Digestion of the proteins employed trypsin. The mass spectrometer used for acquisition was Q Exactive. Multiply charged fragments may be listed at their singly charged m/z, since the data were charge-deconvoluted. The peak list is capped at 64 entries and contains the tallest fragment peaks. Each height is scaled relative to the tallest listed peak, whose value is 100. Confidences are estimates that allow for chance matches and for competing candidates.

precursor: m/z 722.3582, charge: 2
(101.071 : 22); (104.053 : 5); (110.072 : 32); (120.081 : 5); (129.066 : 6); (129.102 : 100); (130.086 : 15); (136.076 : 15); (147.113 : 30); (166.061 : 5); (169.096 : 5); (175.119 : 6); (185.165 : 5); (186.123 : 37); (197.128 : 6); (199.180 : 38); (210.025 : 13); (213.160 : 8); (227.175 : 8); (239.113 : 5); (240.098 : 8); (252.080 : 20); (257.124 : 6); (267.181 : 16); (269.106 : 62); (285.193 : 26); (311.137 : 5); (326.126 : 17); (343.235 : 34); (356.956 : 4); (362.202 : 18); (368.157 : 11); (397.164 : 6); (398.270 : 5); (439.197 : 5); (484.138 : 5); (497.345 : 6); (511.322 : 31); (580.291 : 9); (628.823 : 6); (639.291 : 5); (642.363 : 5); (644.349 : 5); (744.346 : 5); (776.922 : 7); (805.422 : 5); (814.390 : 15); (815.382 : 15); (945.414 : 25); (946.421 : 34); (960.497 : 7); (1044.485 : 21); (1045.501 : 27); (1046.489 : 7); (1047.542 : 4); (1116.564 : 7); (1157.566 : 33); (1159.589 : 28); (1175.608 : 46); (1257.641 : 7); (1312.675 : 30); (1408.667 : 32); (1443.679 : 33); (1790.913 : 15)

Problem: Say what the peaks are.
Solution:
147.11: y1 +K
343.24: y3 +PV
511.32: y5 +PA
642.36: y6 +M
805.42: y7 +Y
1047.54: y9 +EI
1175.61: y11 +GA
1312.68: y12 +H
269.11: b2 +MH
326.13: b3 +G
397.16: b4 +A
639.29: b6 +EI
129.10: y1-H2O
130.09: y1-NH3
104.05: immonium M
110.07: immonium H
136.08: immonium Y

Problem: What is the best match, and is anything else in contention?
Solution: MHGAEIYMPAPVK - 99%